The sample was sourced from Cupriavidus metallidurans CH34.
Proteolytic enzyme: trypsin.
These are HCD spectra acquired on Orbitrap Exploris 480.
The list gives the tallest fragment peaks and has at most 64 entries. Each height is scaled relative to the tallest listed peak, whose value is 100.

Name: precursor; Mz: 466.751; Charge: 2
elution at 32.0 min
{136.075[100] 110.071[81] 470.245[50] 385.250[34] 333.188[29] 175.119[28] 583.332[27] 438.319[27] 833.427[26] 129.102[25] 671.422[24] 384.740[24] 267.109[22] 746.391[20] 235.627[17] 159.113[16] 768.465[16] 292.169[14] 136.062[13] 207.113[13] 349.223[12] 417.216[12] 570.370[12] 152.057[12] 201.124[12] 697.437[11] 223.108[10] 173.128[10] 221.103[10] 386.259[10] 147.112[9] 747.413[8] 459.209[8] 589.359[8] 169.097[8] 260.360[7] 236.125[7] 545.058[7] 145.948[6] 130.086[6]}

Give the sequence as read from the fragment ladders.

With a charge of 2+, the precursor at m/z 466.751 amounts to 931.487 Da as a neutral molecule.

y ions, from the C-terminus, starting at water plus a proton (19.018):
y1 175.119: +156.101 = R
y3 333.188: +158.069 = tentatively A + S, or G + T, order unknown
y4 470.245: +137.057 = H
y5 583.332: +113.087 = L/I
y6 746.391: +163.059 = Y
y7 833.427: +87.036 = S
Subtract the last y ion from the whole peptide (MH+): 99.07 = V

These steps get as far as VSYLH{158.069}R, leaving the gaps open. Any L could be I.

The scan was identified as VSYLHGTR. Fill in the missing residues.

GT weighs 158.069, for the gap of 158.069.
The whole peptide comes to 931.488 Da, against 931.487 measured.

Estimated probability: 0.99
Peak identities: H immonium at 110.07, Y immonium at 136.08, a2 at 159.11, b2-H2O at 169.10, y1 at 175.12, y4^2 at 235.63, y5^2 at 292.17, y3 at 333.19, y7^2 at 417.22, y4 at 470.25, y5 at 583.33, y6 at 746.39, y7 at 833.43